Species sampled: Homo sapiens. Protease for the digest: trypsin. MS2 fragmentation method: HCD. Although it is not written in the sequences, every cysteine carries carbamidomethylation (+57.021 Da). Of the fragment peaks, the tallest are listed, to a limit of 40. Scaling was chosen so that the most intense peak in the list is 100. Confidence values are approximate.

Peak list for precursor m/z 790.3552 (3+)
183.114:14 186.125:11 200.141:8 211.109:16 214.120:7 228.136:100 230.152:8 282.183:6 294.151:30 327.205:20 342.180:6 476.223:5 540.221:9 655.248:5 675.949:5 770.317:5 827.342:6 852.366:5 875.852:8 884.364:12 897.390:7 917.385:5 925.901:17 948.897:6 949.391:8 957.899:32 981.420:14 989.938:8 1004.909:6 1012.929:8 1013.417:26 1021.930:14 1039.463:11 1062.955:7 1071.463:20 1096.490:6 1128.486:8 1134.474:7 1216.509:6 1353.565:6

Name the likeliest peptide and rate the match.
INVQFNNGEHGFDNKDMDM[Oxidation]K, high, 98%

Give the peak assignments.
294.151 y2, 540.221 y4, 655.248 y5, 897.390 y7, 1216.509 y10, 1353.565 y11, 770.317 y13²⁺, 827.342 y14²⁺, 884.364 y15²⁺, 957.899 y16²⁺, 1021.930 y17²⁺, 1071.463 y18²⁺, 1128.486 y19²⁺, 228.136 b2, 327.205 b3, 230.152 y2-CH4SO, 476.223 y4-CH4SO, 852.366 y15-CH4SO²⁺, 875.852 y15-NH3²⁺, 925.901 y16-CH4SO²⁺, 948.897 y16-H2O²⁺, 949.391 y16-NH3²⁺, 1012.929 y17-H2O²⁺, 1013.417 y17-NH3²⁺, 1039.463 y18-CH4SO²⁺, 1062.955 y18-NH3²⁺, 1096.490 y19-CH4SO²⁺, 211.109 b2-NH3, 200.141 a2, 186.125 int NV-CO, 214.120 int NV, 342.180 int NVQ

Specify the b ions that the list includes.
b2 and b3.